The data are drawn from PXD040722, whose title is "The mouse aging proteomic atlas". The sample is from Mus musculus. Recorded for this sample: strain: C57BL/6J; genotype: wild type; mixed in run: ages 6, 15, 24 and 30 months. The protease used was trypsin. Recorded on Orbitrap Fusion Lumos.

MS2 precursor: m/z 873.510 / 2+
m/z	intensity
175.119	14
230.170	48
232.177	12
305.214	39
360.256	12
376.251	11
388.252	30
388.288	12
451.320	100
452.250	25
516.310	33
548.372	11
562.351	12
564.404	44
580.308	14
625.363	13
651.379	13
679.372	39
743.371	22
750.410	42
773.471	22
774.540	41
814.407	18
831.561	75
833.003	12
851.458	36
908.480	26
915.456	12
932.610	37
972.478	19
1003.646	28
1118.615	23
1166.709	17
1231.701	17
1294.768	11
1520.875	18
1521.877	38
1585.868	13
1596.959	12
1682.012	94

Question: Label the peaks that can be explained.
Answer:
451.320	y1 +K(+304.21)
564.404	y2 +L
774.540	y4 +PL
831.561	y5 +G
932.610	y6 +T
1003.646	y7 +A
1166.709	y8 +Y
1294.768	y9 +Q
452.250	b1 +(+304.21)-M(+15.99)
580.308	b2 +Q
743.371	b3 +Y
814.407	b4 +A
915.456	b5 +T
972.478	b6 +G
516.310	b2-64
679.372	b3-64
750.410	b4-64
851.458	b5-64
908.480	b6-64
1118.615	b8-64
1231.701	b9-64
305.214	cleaved tag

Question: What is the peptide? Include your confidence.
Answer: (+304.21)-M(+15.99)QYATGPLLK(+304.21) (high, 99%)

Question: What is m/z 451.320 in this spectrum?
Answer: The peak at m/z 451.320 is y1: the last residue (K), charge 1+.